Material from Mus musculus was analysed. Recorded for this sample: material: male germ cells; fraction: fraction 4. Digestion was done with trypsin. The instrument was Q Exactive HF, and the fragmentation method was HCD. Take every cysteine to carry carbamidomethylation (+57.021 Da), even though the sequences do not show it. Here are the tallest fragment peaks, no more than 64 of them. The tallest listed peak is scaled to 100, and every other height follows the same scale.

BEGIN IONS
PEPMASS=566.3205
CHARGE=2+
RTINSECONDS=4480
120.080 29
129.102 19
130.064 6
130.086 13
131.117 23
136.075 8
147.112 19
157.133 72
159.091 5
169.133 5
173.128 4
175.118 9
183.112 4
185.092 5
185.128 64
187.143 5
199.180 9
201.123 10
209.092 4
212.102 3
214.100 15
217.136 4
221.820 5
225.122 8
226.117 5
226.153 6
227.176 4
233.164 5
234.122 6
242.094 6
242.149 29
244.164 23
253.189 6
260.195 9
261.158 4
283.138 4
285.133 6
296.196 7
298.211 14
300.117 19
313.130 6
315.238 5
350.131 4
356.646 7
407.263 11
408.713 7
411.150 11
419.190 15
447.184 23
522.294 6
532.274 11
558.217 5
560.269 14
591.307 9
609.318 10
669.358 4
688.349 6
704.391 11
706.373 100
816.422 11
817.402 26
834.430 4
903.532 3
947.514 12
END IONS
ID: ALLQPSDFLK
Assignment confidence: 99%
Runners-up: none
PTMs: none
Elemental formula: C53H86N12O15
Theoretical neutral mass: 1130.6336 Da
Mass error: -6.3 ppm
Share of listed intensity explained: 68%
Measured neutral mass: 1130.626 Da
Fragment matches:
mz,ion
706.373,y6
157.133,a2
185.128,b2
120.080,Imm-F
242.149,LQ internal
817.402,y7-NH3
447.184,PSDF internal
129.102,y1-H2O
300.117,PSD internal
147.112,y1
298.211,b3
560.269,PSDFL internal
130.086,y1-NH3
947.514,y8
407.263,y3
816.422,y7-H2O
609.318,y5
591.307,y5-H2O
199.180,LL-CO internal
260.195,y2
408.713,y7-H2O^2
522.294,y4
185.092,PS internal
226.117,QP internal
233.164,FL-CO internal
227.176,LL internal
261.158,FL internal
834.430,y7
350.131,SDF internal